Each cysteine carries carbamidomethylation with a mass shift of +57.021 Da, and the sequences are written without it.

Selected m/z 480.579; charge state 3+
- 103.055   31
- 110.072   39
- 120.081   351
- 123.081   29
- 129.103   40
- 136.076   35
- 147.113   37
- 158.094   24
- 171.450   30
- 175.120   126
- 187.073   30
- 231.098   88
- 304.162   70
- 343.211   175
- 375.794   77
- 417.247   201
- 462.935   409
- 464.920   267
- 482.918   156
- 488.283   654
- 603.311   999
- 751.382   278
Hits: {"TEIQAFFDALER": "99%"}
Modified residues: none; Elemental formula: C65H98N16O21; Calculated monoisotopic mass: 1438.7092 Da; Organism: Toxoplasma gondii
Labelled peaks: 120.081 immonium F, 158.094 y1-NH3, 175.120 y1, 187.073 internal DA, 231.098 b2, 304.162 y2, 417.247 y3, 488.283 y4, 603.311 y5

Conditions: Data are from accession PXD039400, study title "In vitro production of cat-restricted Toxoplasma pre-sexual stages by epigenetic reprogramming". Species in the dataset: Homo sapiens and Toxoplasma gondii RH. The study tests whether the transcription factors AP2XII-1 and AP2XI-2 repress merozoite genes in Toxoplasma tachyzoites. Human fibroblasts were infected with an RH strain in which both factors carry auxin-inducible degrons. The cells were treated with indole-3-acetic acid for 24, 32 or 48 h or mock-treated, and whole-proteome changes were measured in three biological replicates per condition. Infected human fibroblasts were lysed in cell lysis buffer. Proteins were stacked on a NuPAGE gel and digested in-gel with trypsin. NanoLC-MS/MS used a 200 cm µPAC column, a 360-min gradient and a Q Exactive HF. Conditions of this sample: strain: RH AP2XII-1 mAID / AP2XI-2 mAID; material: infected human foreskin fibroblast cells; genotype: AP2XII-1 and AP2XI-2 conditional double knockdown (auxin-inducible degron); treatment: indole-3-acetic acid (AP2 depletion); time: 48 h; medium: DMEM with 10% fetal bovine serum. Proteolysis: trypsin. Acquisition instrument: Q Exactive HF.